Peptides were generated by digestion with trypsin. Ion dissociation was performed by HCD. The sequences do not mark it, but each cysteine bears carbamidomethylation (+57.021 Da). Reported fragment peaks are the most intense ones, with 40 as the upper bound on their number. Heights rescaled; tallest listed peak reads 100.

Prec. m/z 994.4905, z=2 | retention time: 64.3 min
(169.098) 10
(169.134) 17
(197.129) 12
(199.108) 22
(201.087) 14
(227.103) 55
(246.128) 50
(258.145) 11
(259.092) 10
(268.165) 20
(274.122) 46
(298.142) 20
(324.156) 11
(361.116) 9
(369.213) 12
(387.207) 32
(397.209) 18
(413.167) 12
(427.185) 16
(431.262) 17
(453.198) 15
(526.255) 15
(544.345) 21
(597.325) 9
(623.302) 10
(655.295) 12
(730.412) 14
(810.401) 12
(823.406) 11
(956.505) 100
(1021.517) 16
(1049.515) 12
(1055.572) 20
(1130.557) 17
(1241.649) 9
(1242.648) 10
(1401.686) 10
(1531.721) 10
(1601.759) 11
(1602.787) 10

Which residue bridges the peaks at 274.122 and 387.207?
The gap comes to 113.085. The residue that fits is leucine or isoleucine (L/I), residue mass 113.084.

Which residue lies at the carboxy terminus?
K, lysine.

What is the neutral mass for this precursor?
By the relation M = (m/z − 1.00728) × 2, M is 1986.966 Da.

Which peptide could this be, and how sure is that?
CLIAECWVPEADIGQVK (very strong)

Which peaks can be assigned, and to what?
169.134 → VP-28 internal
197.129 → VP internal
199.108 → PE-28 internal
201.087 → AE internal
227.103 → PE internal
246.128 → a2
274.122 → b2
298.142 → PEA internal
361.116 → AEC internal
387.207 → b3
397.209 → VPEA internal
413.167 → PEAD internal
431.262 → y4
526.255 → PEADI internal
544.345 → y5
730.412 → y7
956.505 → y9
1055.572 → y10
1241.649 → y11
1242.648 → y11 isotope
1401.686 → y12
1601.759 → y14

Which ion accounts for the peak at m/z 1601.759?
m/z 1601.759 is y14: the last 14 residues (AECWVPEADIGQVK), charge 1+.

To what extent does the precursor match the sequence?
The theoretical value, m/z 994.4844, yields a relative error of +6.1 ppm.

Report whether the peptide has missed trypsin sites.
Missed cleavages: none.

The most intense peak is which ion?
m/z 956.505 is labelled y9, which refers to the last 9 residues (PEADIGQVK), charge 1+.